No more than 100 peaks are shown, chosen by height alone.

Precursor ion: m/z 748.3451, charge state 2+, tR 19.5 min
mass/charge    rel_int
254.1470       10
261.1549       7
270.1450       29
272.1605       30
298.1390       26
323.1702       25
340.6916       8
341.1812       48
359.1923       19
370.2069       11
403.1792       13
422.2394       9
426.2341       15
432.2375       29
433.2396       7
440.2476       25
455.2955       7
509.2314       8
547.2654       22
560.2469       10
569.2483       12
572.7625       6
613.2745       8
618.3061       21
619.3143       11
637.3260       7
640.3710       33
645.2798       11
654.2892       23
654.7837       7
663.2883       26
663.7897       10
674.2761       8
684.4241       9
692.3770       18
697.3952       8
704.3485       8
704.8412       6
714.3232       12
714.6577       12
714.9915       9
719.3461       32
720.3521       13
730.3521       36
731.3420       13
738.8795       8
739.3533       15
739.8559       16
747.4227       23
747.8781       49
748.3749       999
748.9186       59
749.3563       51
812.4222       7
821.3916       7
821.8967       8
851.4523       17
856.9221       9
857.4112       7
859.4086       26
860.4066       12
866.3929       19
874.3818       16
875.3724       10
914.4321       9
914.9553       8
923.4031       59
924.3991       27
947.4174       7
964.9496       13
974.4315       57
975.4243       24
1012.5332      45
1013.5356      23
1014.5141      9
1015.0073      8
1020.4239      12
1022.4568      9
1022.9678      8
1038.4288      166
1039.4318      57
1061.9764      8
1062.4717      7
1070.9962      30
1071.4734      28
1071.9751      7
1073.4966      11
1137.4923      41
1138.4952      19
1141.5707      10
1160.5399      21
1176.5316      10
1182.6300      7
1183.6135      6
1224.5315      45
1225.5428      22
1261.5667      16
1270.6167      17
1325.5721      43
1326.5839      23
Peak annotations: 432.2375 [y3] | 547.2654 [y4] | 618.3061 [y5] | 719.3461 [y6] | 866.3929 [y7] | 923.4031 [y8] | 1038.4288 [y9] | 1137.4923 [y10] | 569.2483 [y10 2+] | 1224.5315 [y11] | 1325.5721 [y12] | 663.2883 [y12 2+] | 272.1605 [b3] | 359.1923 [b4] | 859.4086 [y8-CH4SO] | 974.4315 [y9-CH4SO] | 1020.4239 [y9-H2O] | 1073.4966 [y10-CH4SO] | 560.2469 [y10-H2O 2+] | 1160.5399 [y11-CH4SO] | 654.2892 [y12-H2O 2+] | 254.1470 [b3-H2O] | 341.1812 [b4-H2O] | 440.2476 [b5-H2O] | 739.3533 [prec-H2O 2+] | 403.1792 [int(TSVD)] | 433.2396 [y3 13C] | 619.3143 [y5 13C] | 663.7897 [y12 2+ 13C] | 720.3521 [y6 13C] | 739.8559 [prec-H2O 2+ 13C] | 860.4066 [y8-CH4SO 13C] | 924.3991 [y8 13C] | 1039.4318 [y9 13C] | 1138.4952 [y10 13C] | 1225.5428 [y11 13C] | 1326.5839 [y12 13C]
Assignment: AVTSVDGM(ox)TADWAR - secure
Modified residues: oxidation on M8 | Molecular formula: C62H98N18O23S | Precursor error: -1.1 ppm | Explained intensity: 35% | Protein match: GMP synthase [glutamine-hydrolyzing] (guaA, Q1D5W6) | Residues: 466-479 | Protein's organism: Myxococcus xanthus

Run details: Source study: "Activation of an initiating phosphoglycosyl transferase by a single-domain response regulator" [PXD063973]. This one is from Myxococcus xanthus DK 1622. Recorded for this sample: strain: DK1622 background; material: cells. The proteins underwent trypsin digestion. The measurements used Orbitrap Exploris 480 as the mass spectrometer and HCD for fragmentation.